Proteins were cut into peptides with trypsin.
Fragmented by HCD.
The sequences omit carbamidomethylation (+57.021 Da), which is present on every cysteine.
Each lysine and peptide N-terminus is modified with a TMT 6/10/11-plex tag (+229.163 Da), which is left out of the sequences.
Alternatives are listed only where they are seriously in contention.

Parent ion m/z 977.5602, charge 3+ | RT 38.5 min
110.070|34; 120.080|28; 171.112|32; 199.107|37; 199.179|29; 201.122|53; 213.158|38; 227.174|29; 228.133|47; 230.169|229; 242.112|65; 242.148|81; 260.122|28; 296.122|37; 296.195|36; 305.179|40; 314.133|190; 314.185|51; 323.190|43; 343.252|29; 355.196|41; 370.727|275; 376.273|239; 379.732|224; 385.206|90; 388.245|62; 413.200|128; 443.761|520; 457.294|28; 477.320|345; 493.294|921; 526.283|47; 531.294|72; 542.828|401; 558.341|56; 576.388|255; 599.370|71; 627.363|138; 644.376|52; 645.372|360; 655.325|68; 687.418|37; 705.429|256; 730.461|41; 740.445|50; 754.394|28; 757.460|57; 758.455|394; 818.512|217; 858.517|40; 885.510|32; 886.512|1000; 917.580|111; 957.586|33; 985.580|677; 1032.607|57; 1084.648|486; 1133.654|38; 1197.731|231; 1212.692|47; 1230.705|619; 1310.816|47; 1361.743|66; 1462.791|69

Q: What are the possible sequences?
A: LNTSIQVVLLSATMPTDVLEVTK (99%)

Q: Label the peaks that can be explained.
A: internal PT-28 at 171.112, internal PT at 199.107, internal LL-28 at 199.179, internal SI at 201.122, internal VL at 213.158, internal LL at 227.174, internal QV at 228.133, whole tag at 230.169, internal SAT-18 at 242.112, internal IQ at 242.148, internal SAT at 260.122, internal PTD-18 at 296.122, internal PTD at 314.133, b1 at 343.252, y1 at 376.273, internal PTDV at 413.200, b2 at 457.294, y2 at 477.320, internal PTDVL at 526.283, b3 at 558.341, y3 at 576.388, b4-18 at 627.363, b4 at 645.372, internal PTDVLE at 655.325, y4-18 at 687.418, y4 at 705.429, a5 at 730.461, b5-18 at 740.445, b5 at 758.455, y5 at 818.512, a6 at 858.517, b6 at 886.512, y6 at 917.580, a7 at 957.586, b7 at 985.580, y7 at 1032.607, b8 at 1084.648, y8 at 1133.654, b9 at 1197.731, y9-18 at 1212.692, y9 at 1230.705, b10 at 1310.816, y10 at 1361.743, y11 at 1462.791

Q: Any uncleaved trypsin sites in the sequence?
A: No missed sites.

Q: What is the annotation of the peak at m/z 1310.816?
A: The ion observed at m/z 1310.816 is b10. It represents the first 10 residues (LNTSIQVVLL), charge 1+.

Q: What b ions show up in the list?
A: b1, b2, b3, b4, b5, b6, b7, b8, b9 and b10.